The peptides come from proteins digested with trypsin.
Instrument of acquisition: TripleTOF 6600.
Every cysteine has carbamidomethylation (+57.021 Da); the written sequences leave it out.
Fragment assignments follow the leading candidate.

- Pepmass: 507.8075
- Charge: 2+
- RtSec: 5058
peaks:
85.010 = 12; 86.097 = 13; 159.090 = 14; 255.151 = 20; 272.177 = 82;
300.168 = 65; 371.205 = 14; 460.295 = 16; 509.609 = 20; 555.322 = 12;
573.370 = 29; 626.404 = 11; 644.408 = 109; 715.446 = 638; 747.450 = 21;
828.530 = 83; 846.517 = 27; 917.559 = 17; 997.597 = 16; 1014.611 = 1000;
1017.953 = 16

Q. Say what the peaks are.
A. y4 460.30 | y5 +L 573.37 | y6 +A 644.41 | y7 +A 715.45 | y8 +L 828.53 | b2 +WL 300.17 | b3 +A 371.21 | b5 +AL 555.32 | y6-H2O 626.40 | a2 272.18 | parent 1014.61 | imm L/I 86.10 | imm W 159.09

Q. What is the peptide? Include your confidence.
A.
1) WLAALTALR: 99%

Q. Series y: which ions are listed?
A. y4, y5, y6, y7 and y8.